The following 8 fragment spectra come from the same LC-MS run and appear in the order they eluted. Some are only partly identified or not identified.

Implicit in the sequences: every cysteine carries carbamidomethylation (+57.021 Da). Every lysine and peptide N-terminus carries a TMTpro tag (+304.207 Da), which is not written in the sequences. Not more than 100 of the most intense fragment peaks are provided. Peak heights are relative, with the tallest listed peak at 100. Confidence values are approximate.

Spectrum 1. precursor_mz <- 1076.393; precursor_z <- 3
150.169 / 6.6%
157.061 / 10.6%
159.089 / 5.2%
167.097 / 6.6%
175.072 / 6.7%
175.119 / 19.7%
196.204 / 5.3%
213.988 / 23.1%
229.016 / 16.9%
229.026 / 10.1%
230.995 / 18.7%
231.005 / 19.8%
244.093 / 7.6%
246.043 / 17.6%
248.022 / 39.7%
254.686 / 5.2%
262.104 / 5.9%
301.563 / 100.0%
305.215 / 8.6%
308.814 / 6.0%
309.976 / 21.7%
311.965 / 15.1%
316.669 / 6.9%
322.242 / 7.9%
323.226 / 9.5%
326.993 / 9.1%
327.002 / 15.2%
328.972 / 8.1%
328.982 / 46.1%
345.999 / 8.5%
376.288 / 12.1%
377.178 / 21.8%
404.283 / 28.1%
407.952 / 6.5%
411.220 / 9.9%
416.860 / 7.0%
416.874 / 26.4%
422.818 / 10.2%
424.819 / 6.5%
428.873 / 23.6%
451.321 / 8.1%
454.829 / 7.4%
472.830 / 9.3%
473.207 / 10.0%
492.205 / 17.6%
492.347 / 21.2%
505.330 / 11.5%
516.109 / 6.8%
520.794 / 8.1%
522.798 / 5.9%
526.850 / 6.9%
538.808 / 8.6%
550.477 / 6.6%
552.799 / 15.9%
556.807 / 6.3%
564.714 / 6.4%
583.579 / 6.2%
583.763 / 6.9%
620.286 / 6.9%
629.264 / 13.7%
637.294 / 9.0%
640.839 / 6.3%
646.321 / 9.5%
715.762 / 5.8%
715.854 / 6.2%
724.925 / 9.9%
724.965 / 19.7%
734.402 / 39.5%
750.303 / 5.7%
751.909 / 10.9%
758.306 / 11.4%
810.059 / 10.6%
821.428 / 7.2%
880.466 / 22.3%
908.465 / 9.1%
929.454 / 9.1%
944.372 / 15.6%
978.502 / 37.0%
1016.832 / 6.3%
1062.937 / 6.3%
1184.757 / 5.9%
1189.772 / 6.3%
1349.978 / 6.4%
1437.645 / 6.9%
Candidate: unknown

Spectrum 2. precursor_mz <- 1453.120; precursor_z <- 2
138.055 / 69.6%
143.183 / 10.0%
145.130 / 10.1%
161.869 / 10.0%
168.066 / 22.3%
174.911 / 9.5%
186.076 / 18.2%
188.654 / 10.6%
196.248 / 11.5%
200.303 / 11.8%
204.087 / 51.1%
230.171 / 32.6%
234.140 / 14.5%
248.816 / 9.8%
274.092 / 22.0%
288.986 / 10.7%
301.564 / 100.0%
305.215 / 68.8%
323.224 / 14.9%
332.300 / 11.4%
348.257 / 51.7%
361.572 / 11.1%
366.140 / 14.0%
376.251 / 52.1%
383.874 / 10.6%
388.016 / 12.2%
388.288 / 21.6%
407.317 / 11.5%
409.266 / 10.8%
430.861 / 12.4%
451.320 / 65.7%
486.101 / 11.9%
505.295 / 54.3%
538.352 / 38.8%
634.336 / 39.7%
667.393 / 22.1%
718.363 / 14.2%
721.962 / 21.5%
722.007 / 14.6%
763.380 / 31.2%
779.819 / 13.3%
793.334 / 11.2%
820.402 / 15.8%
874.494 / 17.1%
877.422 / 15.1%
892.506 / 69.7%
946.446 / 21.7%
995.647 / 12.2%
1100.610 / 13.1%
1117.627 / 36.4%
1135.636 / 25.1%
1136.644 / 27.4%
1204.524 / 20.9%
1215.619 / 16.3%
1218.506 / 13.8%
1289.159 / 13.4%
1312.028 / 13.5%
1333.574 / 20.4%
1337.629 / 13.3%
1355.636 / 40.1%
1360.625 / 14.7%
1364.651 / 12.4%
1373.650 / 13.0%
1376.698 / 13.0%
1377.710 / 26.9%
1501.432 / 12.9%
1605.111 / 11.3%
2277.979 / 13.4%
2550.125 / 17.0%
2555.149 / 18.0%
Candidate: AEEEGGS[Phospho]EEEGSDRS[Phospho]PQESK [98%]
Modified residues: phosphorylation on S7 and phosphorylation on S15; Source protein: Neurofilament medium polypeptide (Nefm, P08553); Protein's organism: Mus musculus
Assigned peaks:
- 451.320: y1
- 538.352: y2
- 667.393: y3
- 892.506: y5
- 376.251: b1
- 505.295: b2
- 634.336: b3
- 763.380: b4
- 820.402: b5
- 877.422: b6
- 874.494: y5-H2O
- 1117.627: y7-H3PO4
- 1376.698: y10-H3PO4
- 946.446: b7-H3PO4
- 1204.524: b9-H3PO4
- 1333.574: b10-H3PO4
- 348.257: a1
- 305.215: whole tag

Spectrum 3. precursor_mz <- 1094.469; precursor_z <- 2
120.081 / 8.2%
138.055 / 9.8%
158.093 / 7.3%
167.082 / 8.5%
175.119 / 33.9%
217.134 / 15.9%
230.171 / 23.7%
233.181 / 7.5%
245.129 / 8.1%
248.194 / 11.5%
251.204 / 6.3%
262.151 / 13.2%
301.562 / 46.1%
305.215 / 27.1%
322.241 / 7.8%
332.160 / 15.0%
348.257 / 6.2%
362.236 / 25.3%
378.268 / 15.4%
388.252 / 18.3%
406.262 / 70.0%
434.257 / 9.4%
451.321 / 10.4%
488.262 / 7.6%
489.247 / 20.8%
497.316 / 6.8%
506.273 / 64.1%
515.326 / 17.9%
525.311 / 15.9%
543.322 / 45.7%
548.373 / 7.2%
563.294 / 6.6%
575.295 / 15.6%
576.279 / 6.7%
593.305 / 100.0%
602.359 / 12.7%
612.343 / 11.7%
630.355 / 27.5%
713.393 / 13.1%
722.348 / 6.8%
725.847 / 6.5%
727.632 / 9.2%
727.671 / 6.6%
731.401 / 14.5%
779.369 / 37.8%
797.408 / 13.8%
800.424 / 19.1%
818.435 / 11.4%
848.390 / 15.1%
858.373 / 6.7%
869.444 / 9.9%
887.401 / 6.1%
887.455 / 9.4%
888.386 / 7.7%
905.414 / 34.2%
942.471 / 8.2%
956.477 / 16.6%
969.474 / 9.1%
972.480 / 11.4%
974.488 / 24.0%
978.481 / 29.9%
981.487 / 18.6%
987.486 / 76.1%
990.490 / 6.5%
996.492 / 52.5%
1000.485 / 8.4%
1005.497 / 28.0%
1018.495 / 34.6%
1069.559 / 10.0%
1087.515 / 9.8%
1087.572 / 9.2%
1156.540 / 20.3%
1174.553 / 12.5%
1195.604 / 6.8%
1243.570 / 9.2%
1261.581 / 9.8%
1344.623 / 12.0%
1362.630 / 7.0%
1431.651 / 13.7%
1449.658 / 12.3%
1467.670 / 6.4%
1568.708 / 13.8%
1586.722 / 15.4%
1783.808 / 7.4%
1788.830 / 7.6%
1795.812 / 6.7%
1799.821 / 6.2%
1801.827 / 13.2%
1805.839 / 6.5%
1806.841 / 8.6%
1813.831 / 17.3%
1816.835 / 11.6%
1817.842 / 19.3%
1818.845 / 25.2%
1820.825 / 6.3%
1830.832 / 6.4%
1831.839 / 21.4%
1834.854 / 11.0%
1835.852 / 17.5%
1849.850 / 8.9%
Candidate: THSTSSS[Phospho]IGS[Phospho]GESPFSR [65%]; alternatively THSTSS[Phospho]SIGS[Phospho]GESPFSR [30%]
Same sequence; the site is what is uncertain.
Source protein: Protein NDRG3 (Ndrg3, Q9QYF9); Protein's organism: Mus musculus
Assigned peaks (top candidate):
- 175.119: y1
- 262.151: y2
- 506.273: y4
- 593.305: y5
- 722.348: y6
- 779.369: y7
- 406.262: b1
- 543.322: b2
- 630.355: b3
- 731.401: b4
- 818.435: b5
- 158.093: y1-NH3
- 488.262: y4-H2O
- 489.247: y4-NH3
- 575.295: y5-H2O
- 576.279: y5-NH3
- 848.390: y8-H3PO4
- 905.414: y9-H3PO4
- 1018.495: y10-H3PO4
- 525.311: b2-H2O
- 612.343: b3-H2O
- 713.393: b4-H2O
- 800.424: b5-H2O
- 887.455: b6-H2O
- 974.488: b7-H3PO4
- 1087.572: b8-H3PO4
- 378.268: a1
- 515.326: a2
- 602.359: a3
- 217.134: PF-CO internal
- 245.129: PF internal
- 332.160: SPF internal
- 120.081: imm(F)
- 305.215: whole tag

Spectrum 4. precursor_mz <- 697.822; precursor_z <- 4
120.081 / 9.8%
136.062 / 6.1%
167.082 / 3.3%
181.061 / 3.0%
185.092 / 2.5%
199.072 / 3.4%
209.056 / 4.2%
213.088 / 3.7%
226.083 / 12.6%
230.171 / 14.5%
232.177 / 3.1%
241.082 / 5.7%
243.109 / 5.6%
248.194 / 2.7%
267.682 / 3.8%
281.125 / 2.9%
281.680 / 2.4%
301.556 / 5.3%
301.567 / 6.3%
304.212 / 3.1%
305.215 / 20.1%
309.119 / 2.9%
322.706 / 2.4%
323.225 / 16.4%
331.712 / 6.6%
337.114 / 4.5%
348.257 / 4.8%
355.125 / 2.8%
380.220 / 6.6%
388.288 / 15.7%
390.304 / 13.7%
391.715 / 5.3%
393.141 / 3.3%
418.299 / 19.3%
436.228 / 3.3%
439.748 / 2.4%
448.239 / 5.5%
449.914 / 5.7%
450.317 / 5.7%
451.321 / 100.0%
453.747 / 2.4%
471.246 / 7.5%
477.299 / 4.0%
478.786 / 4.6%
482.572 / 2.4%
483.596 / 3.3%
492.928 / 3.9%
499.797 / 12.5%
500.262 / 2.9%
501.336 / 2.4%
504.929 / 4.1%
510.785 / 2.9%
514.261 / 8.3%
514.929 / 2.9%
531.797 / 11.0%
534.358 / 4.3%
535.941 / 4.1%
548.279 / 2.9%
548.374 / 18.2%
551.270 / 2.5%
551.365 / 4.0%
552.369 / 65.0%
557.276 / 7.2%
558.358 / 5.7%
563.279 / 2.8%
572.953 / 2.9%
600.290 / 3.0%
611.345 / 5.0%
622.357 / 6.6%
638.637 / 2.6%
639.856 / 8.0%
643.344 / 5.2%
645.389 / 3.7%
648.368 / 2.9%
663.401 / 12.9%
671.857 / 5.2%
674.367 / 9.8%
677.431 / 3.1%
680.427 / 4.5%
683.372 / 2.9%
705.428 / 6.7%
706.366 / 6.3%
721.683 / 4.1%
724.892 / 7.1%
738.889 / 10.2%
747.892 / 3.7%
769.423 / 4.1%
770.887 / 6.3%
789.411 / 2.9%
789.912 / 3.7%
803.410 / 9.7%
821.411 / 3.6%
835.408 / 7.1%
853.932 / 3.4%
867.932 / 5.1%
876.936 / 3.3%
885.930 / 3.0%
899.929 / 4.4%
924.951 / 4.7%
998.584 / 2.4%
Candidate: IM[Oxidation]GFHRPGS[Phospho]GS[Phospho]EEENQTK [99%]
Modified residues: oxidation on M2, phosphorylation on S9 and phosphorylation on S11; Source protein: Guided entry of tail-anchored proteins factor CAMLG (Camlg, P49070); Protein's organism: Mus musculus
Assigned peaks:
- 451.321: y1
- 552.369: y2
- 680.427: y3
- 418.299: b1
- 622.357: b3
- 769.423: b4
- 453.747: b5++
- 531.797: b6++
- 534.358: y2-H2O
- 267.682: y2-H2O++
- 663.401: y3-NH3
- 331.712: y3-H2O++
- 501.336: b2-CH4SO
- 558.358: b3-CH4SO
- 705.428: b4-CH4SO
- 998.584: b6-CH4SO
- 643.344: b9-H3PO4++
- 671.857: b10-H3PO4++
- 390.304: a1
- 448.239: HRPG internal
- 120.081: imm(F)
- 305.215: whole tag

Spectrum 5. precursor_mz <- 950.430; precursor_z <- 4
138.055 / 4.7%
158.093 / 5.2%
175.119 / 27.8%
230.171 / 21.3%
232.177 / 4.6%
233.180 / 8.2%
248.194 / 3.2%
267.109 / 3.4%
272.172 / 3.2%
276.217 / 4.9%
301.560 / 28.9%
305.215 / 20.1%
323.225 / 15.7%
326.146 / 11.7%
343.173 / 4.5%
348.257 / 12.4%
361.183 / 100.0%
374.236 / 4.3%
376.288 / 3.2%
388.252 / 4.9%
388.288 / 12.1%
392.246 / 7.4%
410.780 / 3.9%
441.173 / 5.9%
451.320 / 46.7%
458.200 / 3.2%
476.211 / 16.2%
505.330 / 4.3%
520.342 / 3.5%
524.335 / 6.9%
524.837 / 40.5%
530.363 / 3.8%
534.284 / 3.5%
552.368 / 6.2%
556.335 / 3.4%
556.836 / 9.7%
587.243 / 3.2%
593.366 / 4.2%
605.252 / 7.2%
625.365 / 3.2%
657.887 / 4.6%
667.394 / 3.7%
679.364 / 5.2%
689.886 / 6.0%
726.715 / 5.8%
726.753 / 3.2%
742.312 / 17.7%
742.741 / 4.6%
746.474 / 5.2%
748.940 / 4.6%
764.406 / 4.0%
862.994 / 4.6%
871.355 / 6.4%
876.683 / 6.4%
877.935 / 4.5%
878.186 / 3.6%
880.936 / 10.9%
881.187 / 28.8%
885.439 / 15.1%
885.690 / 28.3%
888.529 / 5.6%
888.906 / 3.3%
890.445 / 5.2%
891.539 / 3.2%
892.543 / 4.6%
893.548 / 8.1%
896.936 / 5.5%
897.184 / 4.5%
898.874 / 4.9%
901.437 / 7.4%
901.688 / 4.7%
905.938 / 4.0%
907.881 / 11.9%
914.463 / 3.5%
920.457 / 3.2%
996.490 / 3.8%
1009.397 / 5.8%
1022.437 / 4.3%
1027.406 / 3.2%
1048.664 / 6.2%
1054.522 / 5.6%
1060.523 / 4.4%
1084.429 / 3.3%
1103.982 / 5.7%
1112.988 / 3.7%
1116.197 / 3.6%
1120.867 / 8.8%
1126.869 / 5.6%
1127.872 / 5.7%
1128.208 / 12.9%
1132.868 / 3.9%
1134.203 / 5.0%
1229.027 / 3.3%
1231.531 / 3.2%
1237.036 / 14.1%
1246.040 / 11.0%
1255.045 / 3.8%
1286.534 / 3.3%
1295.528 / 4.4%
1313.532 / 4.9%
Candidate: M[Oxidation]KLDHELS[Phospho]LDRESEAGTGSS[Phospho]EHEDGER [50%]; alternatively M[Oxidation]KLDHELS[Phospho]LDRESEAGTGS[Phospho]SEHEDGER [30%]; alternatively M[Oxidation]KLDHELSLDRES[Phospho]EAGTGSS[Phospho]EHEDGER [10%]; alternatively M[Oxidation]KLDHELSLDRES[Phospho]EAGTGS[Phospho]SEHEDGER [5%]
Same sequence; the site is what is uncertain.
Source protein: DmX-like protein 2 (Dmxl2, Q8BPN8); Protein's organism: Mus musculus
Assigned peaks (top candidate):
- 175.119: y1
- 361.183: y3
- 476.211: y4
- 605.252: y5
- 742.312: y6
- 871.355: y7
- 556.836: b4++
- 625.365: b5++
- 689.886: b6++
- 158.093: y1-NH3
- 343.173: y3-H2O
- 458.200: y4-H2O
- 587.243: y5-H2O
- 1027.406: y9-H3PO4
- 1084.429: y10-H3PO4
- 1313.532: y13-H3PO4
- 907.881: y17-H3PO4++
- 1048.664: b4-CH4SO
- 305.215: whole tag

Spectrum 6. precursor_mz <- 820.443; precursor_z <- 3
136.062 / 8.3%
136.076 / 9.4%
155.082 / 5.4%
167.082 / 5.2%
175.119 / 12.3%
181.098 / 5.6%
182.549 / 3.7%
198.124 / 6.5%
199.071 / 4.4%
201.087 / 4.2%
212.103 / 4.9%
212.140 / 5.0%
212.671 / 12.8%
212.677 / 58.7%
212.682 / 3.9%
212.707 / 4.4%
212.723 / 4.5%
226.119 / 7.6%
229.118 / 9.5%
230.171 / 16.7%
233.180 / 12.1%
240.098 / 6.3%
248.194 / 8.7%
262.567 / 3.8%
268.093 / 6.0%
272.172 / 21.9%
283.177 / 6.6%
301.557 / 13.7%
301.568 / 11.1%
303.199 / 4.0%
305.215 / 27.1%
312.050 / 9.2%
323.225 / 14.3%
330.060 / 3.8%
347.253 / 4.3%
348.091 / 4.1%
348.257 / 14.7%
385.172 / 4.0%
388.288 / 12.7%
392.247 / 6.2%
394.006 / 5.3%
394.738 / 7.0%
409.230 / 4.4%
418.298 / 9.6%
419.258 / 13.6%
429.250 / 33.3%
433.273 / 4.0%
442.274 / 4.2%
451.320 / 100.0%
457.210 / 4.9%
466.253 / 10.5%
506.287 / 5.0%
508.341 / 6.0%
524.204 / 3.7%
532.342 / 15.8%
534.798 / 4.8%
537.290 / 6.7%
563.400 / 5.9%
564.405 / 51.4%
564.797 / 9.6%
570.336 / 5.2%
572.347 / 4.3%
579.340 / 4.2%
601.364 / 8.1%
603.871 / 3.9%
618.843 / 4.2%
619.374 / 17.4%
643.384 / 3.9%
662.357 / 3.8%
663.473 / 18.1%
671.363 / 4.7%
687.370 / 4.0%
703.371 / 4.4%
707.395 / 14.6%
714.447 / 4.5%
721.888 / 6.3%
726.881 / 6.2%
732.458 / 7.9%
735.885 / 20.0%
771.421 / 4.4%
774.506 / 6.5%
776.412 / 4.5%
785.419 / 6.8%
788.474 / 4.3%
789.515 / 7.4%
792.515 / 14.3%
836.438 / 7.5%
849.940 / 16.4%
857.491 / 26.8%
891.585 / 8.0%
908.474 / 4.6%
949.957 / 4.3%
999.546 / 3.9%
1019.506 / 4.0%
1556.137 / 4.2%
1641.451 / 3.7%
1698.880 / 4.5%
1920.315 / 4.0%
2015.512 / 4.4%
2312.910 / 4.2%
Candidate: RQAQS[Phospho]PGGVSSEVEVLK [99%]
Modified residues: phosphorylation on S5; Source protein: Liprin-alpha-3 (Ppfia3, P60469); Protein's organism: Mus musculus
Assigned peaks:
- 451.320: y1
- 564.405: y2
- 663.473: y3
- 792.515: y4
- 891.585: y5
- 836.438: y13++
- 788.474: b4
- 394.738: b4++
- 774.506: y4-H2O
- 572.347: b2-NH3
- 643.384: b3-NH3
- 857.491: b5-H3PO4
- 429.250: b5-H3PO4++
- 506.287: b7-H3PO4++
- 534.798: b8-H3PO4++
- 671.363: b11-H3PO4++
- 735.885: b12-H3PO4++
- 785.419: b13-H3PO4++
- 1698.880: b14-H3PO4
- 849.940: b14-H3PO4++
- 212.103: PGG internal
- 305.215: whole tag

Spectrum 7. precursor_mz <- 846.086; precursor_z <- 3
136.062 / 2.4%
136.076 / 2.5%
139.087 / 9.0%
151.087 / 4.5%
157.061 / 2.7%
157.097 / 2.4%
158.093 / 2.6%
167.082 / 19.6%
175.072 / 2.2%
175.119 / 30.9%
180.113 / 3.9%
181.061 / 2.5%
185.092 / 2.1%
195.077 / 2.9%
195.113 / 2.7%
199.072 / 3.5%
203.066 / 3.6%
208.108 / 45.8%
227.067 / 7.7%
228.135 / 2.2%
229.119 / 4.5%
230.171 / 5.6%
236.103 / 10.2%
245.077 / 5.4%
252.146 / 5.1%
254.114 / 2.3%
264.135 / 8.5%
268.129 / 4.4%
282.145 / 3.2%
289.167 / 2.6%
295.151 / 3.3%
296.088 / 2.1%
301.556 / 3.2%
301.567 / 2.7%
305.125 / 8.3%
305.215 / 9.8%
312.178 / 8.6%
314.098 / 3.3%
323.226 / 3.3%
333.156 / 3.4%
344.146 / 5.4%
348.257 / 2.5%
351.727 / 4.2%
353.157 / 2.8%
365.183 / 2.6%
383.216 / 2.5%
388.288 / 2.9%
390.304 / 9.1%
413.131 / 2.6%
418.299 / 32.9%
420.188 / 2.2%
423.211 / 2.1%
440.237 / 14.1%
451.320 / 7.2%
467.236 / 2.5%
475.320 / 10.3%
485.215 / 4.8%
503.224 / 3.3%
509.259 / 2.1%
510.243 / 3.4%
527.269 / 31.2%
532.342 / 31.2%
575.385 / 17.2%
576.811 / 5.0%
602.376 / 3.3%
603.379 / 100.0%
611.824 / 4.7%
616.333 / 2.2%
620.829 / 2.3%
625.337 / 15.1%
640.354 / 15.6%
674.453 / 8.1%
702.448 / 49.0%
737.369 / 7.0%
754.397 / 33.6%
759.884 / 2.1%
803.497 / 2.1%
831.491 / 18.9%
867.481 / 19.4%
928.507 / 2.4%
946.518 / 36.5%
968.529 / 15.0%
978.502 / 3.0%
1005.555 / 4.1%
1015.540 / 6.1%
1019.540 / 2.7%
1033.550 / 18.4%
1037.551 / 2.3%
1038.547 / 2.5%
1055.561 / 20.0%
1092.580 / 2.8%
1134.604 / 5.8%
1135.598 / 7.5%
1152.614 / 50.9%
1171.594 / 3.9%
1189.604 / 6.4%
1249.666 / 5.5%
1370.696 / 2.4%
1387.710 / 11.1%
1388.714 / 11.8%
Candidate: LGGAVEDSSS[Phospho]PPSTLNLSGAHR [90%]; alternatively LGGAVEDSS[Phospho]SPPSTLNLSGAHR [5%]
Same sequence; the site is what is uncertain.
Modified residues: phosphorylation on S10; Source protein: Caytaxin (Atcay, Q8BHE3); Protein's organism: Mus musculus
Assigned peaks (top candidate):
- 175.119: y1
- 312.178: y2
- 383.216: y3
- 440.237: y4
- 527.269: y5
- 640.354: y6
- 754.397: y7
- 867.481: y8
- 968.529: y9
- 1055.561: y10
- 1152.614: y11
- 576.811: y11++
- 1249.666: y12
- 625.337: y12++
- 418.299: b1
- 475.320: b2
- 532.342: b3
- 603.379: b4
- 702.448: b5
- 831.491: b6
- 946.518: b7
- 1033.550: b8
- 158.093: y1-NH3
- 295.151: y2-NH3
- 423.211: y4-NH3
- 509.259: y5-H2O
- 510.243: y5-NH3
- 737.369: y7-NH3
- 1037.551: y10-H2O
- 1134.604: y11-H2O
- 616.333: y12-H2O++
- 928.507: b7-H2O
- 1015.540: b8-H2O
- 1189.604: b10-H3PO4
- 390.304: a1
- 575.385: a4
- 674.453: a5
- 803.497: a6
- 1005.555: a8
- 157.061: SS-H2O internal
- 157.097: PS-CO internal
- 167.082: PS-H2O internal
- 175.072: SS internal
- 185.092: PS internal
- 195.113: PP internal
- 203.066: DS internal
- 227.067: ED-H2O internal
- 228.135: LN internal
- 229.119: VE internal
- 245.077: ED internal
- 264.135: PPS-H2O internal
- 282.145: PPS internal
- 344.146: VED internal
- 353.157: SGAH internal
- 305.215: whole tag
- 1038.547: y10-H2O 13C
- 1135.598: y11-H2O 13C

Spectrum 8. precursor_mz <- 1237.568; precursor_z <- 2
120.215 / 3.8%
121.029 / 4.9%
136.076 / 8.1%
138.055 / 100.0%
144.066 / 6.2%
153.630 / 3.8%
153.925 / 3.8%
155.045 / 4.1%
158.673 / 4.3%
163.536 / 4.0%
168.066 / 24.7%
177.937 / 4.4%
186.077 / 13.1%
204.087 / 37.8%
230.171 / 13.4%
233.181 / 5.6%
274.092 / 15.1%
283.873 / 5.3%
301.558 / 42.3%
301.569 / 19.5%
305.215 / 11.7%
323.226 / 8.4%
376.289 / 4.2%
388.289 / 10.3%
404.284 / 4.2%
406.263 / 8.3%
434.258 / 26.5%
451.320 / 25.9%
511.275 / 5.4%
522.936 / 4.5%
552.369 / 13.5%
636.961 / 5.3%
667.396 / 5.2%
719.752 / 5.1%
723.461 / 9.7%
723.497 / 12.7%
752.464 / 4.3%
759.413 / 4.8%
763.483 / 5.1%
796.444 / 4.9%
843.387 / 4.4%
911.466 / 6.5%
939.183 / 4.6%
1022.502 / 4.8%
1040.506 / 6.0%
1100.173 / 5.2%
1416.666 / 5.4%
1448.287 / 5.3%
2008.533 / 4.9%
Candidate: ESS[Phospho]ESTNTTIEDEDTK [30%]; alternatively ES[Phospho]SESTNTTIEDEDTK [25%]; alternatively ESSES[Phospho]TNTTIEDEDTK [20%]; alternatively ESSEST[Phospho]NTTIEDEDTK [5%]
Same sequence; the site is what is uncertain.
Source protein: Calcium/calmodulin-dependent protein kinase type II subunit alpha (Camk2a, P11798); Protein's organism: Mus musculus
Assigned peaks (top candidate):
- 451.320: y1
- 552.369: y2
- 667.396: y3
- 796.444: y4
- 911.466: y5
- 1040.506: y6
- 434.258: b1
- 1022.502: y6-H2O
- 406.263: a1
- 305.215: whole tag

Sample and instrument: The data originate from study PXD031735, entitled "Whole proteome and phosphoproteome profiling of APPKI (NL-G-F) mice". The sample material stems from Mus musculus. The sample: material: brain. The protein sample was treated with trypsin for digestion. Tandem mass spectra were obtained on Q Exactive HF by means of HCD fragmentation.